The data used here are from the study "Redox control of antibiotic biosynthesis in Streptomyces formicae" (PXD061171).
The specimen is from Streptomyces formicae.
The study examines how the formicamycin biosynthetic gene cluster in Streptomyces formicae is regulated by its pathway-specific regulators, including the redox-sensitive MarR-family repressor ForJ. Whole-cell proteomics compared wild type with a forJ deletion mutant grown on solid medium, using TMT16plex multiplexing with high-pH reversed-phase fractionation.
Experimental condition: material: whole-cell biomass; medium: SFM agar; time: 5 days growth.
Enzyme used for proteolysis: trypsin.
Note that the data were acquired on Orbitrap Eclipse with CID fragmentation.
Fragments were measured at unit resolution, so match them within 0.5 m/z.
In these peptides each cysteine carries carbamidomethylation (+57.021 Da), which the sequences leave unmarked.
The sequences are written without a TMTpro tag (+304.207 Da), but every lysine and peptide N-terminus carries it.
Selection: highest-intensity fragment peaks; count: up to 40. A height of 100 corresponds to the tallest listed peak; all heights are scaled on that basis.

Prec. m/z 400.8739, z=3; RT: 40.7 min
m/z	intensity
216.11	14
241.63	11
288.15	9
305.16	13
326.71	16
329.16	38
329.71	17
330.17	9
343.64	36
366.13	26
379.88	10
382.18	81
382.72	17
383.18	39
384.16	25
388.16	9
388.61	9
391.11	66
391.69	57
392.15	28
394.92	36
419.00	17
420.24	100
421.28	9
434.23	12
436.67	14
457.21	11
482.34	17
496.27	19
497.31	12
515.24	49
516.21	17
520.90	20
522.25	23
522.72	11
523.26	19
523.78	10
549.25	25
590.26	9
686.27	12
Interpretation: DEHWGPR
Match confidence: 0.98
Elemental formula: C47[13C]7H78N14[15N]2O15 | Precursor error: -0.8 ppm | Share of listed intensity explained: 43% | Cleavages seen: 4 of 6 | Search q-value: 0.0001 | Species: Streptomyces formicae | Order not shown by the fragments: G5-R7
Fragment annotation:
  420.24 b1+
  391.11 y6++
  515.24 y4+
  329.16 y3+
  394.92 p-H2O+++
  343.64 b3++
  549.25 b2+
  516.21 y4+ 13C
  326.71 y5++
  436.67 b4++
  686.27 b3+
  421.28 b1+ 13C